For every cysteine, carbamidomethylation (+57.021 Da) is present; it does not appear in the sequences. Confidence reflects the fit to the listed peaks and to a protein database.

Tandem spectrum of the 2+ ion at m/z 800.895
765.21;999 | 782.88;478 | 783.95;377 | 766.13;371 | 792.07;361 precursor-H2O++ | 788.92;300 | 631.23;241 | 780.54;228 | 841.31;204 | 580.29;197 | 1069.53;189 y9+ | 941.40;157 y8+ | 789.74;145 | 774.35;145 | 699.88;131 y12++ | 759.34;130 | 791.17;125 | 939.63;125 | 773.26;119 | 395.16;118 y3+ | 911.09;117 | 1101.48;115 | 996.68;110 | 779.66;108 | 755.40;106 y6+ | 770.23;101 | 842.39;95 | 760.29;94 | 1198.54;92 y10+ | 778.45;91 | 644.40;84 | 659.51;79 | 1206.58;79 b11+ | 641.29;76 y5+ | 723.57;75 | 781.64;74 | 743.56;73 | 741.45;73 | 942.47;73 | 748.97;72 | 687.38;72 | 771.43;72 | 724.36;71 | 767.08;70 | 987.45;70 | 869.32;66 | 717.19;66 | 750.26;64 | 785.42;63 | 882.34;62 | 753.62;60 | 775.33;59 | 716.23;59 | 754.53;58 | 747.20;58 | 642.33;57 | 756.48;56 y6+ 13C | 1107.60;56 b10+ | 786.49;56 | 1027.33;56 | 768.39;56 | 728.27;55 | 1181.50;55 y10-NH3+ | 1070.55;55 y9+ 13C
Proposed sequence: TTSLEQDANFVFTK
Chance of being right: 0.99
Intensity explained: 18%; Bond coverage: 8 of 13; Observed mass: 1599.775 Da

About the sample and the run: Peptides were produced with trypsin as the protease. Precursor fragmentation: CID. Low-resolution MS/MS; allow 0.5 m/z on fragment masses.